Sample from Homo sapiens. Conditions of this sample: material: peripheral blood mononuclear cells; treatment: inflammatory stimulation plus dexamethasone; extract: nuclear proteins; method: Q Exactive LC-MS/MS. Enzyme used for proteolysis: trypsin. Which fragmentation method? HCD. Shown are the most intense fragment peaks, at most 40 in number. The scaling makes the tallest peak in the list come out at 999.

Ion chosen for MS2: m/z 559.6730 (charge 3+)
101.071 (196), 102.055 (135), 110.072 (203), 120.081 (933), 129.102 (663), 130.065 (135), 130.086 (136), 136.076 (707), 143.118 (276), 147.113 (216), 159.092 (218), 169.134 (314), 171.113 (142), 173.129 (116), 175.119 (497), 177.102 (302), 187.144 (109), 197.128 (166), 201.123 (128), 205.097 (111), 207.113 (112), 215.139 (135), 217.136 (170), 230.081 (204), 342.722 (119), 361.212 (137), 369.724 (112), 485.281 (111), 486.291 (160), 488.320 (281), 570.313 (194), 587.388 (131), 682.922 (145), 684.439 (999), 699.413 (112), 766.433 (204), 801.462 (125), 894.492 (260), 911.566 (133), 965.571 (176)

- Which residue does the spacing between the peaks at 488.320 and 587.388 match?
  The step is 99.068; valine (V) has residue mass 99.068 and matches it.

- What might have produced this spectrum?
  WVRQPVQVPVTLVR
Match confidence: 99%

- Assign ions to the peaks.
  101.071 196 imm. Q
102.055 135 unknown
110.072 203 unknown
120.081 933 unknown
129.102 663 unknown
130.065 135 unknown
130.086 136 unknown
136.076 707 unknown
143.118 276 unknown
147.113 216 unknown
159.092 218 imm. W
169.134 314 unknown
171.113 142 unknown
173.129 116 unknown
175.119 497 y1
177.102 302 unknown
187.144 109 unknown
197.128 166 unknown
201.123 128 unknown
205.097 111 unknown
207.113 112 unknown
215.139 135 unknown
217.136 170 unknown
230.081 204 unknown
342.722 119 y6(2+)
361.212 137 unknown
369.724 112 unknown
485.281 111 unknown
486.291 160 unknown
488.320 281 y4
570.313 194 b4
587.388 131 y5
682.922 145 unknown
684.439 999 y6
699.413 112 unknown
766.433 204 b6
801.462 125 unknown
894.492 260 b7
911.566 133 y8
965.571 176 unknown

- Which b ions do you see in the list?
  b4, b6 and b7.